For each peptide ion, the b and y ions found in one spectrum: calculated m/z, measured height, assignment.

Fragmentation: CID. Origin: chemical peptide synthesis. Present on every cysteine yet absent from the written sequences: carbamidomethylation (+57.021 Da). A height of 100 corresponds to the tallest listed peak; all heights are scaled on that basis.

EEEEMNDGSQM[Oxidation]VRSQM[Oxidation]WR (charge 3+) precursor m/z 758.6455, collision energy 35
254.620/1 y3++
259.092/9 b2
361.198/2 y2
362.166/2 y5++
388.135/2 b3
440.216/15 y6++
489.751/9 y7++
508.234/2 y3
517.178/3 b4
563.268/11 y8++
627.298/12 y9++
636.292/4 y4
648.218/4 b5
670.814/12 y10++
699.324/57 y11++
723.324/12 y5
762.261/1 b6
776.306/1 b13++
813.859/100 y13++
819.822/1 b14++
877.288/3 b7
879.379/75 y14++
879.425/75 y6
934.309/6 b8
943.901/28 y15++
957.369/2 b16++
978.494/1 y7
1008.422/27 y16++
1021.341/2 b9
1050.409/1 b17++
1072.943/2 y17++
1125.529/1 y8
1253.588/1 y9
1296.435/1 b11
1340.620/1 y10
1395.504/1 b12

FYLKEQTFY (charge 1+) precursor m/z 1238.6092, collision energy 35
424.223/4 b3
430.197/1 y3
552.318/4 b4
558.256/1 y4
681.361/17 b5
687.298/1 y5
809.419/20 b6
815.393/15 y6
910.467/32 b7
928.477/15 y7
1057.535/100 b8
1091.541/1 y8

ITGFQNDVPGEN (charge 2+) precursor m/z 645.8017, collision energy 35
215.139/1 b2
262.103/1 y2
272.160/1 b3
319.125/1 y3
416.178/84 y4
419.229/1 b4
515.246/3 y5
547.287/2 b5
630.273/7 y6
661.330/1 b6
744.316/2 y7
776.357/3 b7
872.374/1 y8
875.426/100 b8
972.479/1 b9
1019.443/1 y9
1029.500/1 b10
1076.464/1 y10
1158.543/13 b11
1177.512/1 y11

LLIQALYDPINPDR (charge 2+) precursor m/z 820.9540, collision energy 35
290.146/1 y2
340.259/2 b3
387.199/30 y3
413.706/1 y7++
468.318/4 b4
495.238/1 y8++
501.242/21 y4
539.355/18 b5
551.780/1 y9++
587.299/1 y10++
614.326/2 y5
651.328/8 y11++
652.439/30 b6
711.378/100 y6
764.412/1 y13++
815.503/1 b7
826.405/24 y7
930.529/34 b8
989.469/85 y8
1027.582/1 b9
1102.553/37 y9
1140.666/14 b10
1173.590/25 y10
1254.709/27 b11
1301.648/8 y11
1351.762/1 b12
1414.733/2 y12
1466.789/2 b13
1527.817/1 y13

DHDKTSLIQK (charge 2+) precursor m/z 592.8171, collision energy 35
253.093/13 b2
275.171/6 y2
299.135/1 b5++
345.213/1 y6++
368.120/8 b3
388.255/9 y3
399.193/1 b7++
409.261/1 y7++
466.774/3 y8++
496.215/14 b4
501.340/6 y4
519.764/9 b9++
535.304/100 y9++
588.372/4 y5
684.295/3 b6
689.419/11 y6
797.379/4 b7
817.514/13 y7
910.463/10 b8
932.541/18 y8
1038.521/14 b9
1069.600/1 y9

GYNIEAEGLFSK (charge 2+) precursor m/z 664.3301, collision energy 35
221.092/5 b2
234.145/11 y2
335.135/24 b3
376.203/1 y7++
381.213/46 y3
448.219/31 b4
494.297/12 y4
551.319/43 y5
554.288/16 y10++
577.262/24 b5
635.819/1 y11++
648.299/15 b6
680.361/28 y6
751.398/53 y7
777.341/22 b7
834.363/6 b8
880.441/100 y8
947.447/35 b9
993.525/27 y9
1094.515/23 b10
1107.568/15 y10
1181.547/6 b11

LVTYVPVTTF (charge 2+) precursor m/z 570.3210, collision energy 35
166.086/7 y1
213.160/5 b2
267.134/6 y2
314.207/7 b3
368.182/31 y3
467.250/3 y4
477.271/41 b4
564.303/100 y5
576.339/35 b5
663.371/9 y6
673.392/3 b6
772.460/42 b7
826.435/19 y7
873.508/8 b8
927.482/3 y8
974.556/35 b9
1026.551/1 y9

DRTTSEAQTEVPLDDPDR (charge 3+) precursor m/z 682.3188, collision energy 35
272.135/1 b2
309.130/1 y5++
373.183/1 b3
381.175/1 b7++
387.199/6 y3
414.198/32 y7++
445.204/1 b8++
463.733/9 y8++
474.231/1 b4
495.728/5 b9++
502.226/5 y4
528.254/1 y9++
560.249/17 b10++
561.263/4 b5
578.778/5 y10++
609.784/100 b11++
617.253/6 y5
642.807/2 y11++
658.310/2 b12++
690.305/2 b6
714.852/3 b13++
730.337/4 y6
742.847/1 y13++
761.342/1 b7
772.365/4 b14++
786.363/1 y14++
827.389/82 y7
889.401/3 b8
926.458/11 y8
990.449/1 b9
1055.500/2 y9
1119.491/4 b10
1156.548/1 y10
1218.560/14 b11

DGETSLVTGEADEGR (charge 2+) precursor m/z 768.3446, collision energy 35
232.140/2 y2
302.098/2 b3
361.183/7 y3
367.159/1 y7++
403.146/5 b4
417.683/1 y8++
467.217/1 y9++
476.210/13 y4
490.178/3 b5
523.759/1 y10++
547.247/23 y5
567.275/8 y11++
603.262/14 b6
617.799/3 y12++
676.290/21 y6
682.320/2 y13++
702.330/34 b7
710.831/3 y14++
733.311/65 y7
803.378/22 b8
834.359/100 y8
860.400/6 b9
933.427/61 y9
989.442/11 b10
1046.511/15 y10
1060.479/8 b11
1133.543/13 y11
1175.506/5 b12
1234.591/6 y12
1304.549/4 b13
1361.570/1 b14
1363.634/1 y13

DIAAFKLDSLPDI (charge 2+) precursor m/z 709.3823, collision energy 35
229.118/2 b2
247.129/1 y2
300.155/3 b3
344.182/57 y3
371.193/3 b4
380.224/1 b7++
457.266/7 y4
481.253/1 b9++
518.261/5 b5
524.290/1 y9++
537.795/1 b10++
544.298/4 y5
559.808/1 y10++
586.322/3 b11++
595.327/5 y11++
643.835/6 b12++
646.356/2 b6
651.869/1 y12++
659.325/2 y6
759.440/3 b7
772.409/4 y7
874.467/11 b8
900.504/8 y8
961.499/8 b9
1047.572/11 y9
1074.583/100 b10
1118.609/4 y10
1171.636/1 b11
1189.646/4 y11
1286.663/2 b12

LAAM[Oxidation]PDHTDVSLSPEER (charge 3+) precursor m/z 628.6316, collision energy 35
175.119/1 y1
185.128/4 b2
217.106/1 y3++
256.166/5 b3
265.632/9 y4++
304.162/8 y2
309.148/6 y5++
365.690/2 y6++
376.673/1 b7++
403.201/13 b4
409.206/3 y7++
427.197/2 b8++
433.204/4 y3
458.740/3 y8++
484.711/13 b9++
500.254/1 b5
516.254/1 y9++
530.257/76 y4
534.245/23 b10++
577.761/17 b11++
615.281/1 b6
617.289/100 y5
635.307/1 y11++
677.819/28 b13++
692.821/1 y12++
726.345/1 b14++
730.373/25 y6
741.347/63 y13++
752.340/3 b7
790.867/3 b15++
814.865/21 y14++
817.405/34 y7
850.383/97 y15++
853.387/1 b8
855.388/3 b16++
885.902/22 y16++
916.473/7 y8
968.414/5 b9
1031.500/2 y9
1067.483/8 b10
1132.548/1 y10
1154.515/5 b11
1267.599/2 b12
1269.607/1 y11
1354.631/2 b13
1384.634/1 y12
1481.687/1 y13

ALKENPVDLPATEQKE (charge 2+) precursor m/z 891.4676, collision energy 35
276.155/3 y2
313.223/2 b3
404.214/5 y3
434.232/1 b8++
442.266/11 b4
458.243/1 y8++
533.257/3 y4
539.301/6 b10++
556.309/19 b5
565.290/1 y10++
574.819/1 b11++
613.817/1 y11++
625.343/1 b12++
634.304/14 y5
653.362/3 b6
689.864/1 b13++
705.341/5 y6
735.360/6 y13++
752.430/15 b7
799.407/32 y14++
802.394/100 y7
817.941/10 b15++
855.949/3 y15++
867.457/85 b8
915.478/95 y8
980.541/66 b9
1030.505/22 y9
1077.594/3 b10
1129.573/5 y10
1148.631/12 b11
1226.626/59 y11
1249.679/8 b12
1340.669/23 y12
1378.721/15 b13
1469.712/13 y13
1506.780/10 b14
1597.807/1 y14

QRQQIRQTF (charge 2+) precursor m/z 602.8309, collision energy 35
267.134/31 y2
271.146/3 b4++
276.150/4 y4++
285.167/35 b2
395.193/14 y3
396.722/39 y6++
405.738/83 b6++
413.226/14 b3
469.768/32 b7++
520.291/100 b8++
538.802/32 y8++
541.284/34 b4
551.294/43 y4
654.368/41 b5
664.378/32 y5
792.436/37 y6
810.469/9 b6
920.495/68 y7
1039.576/1 b8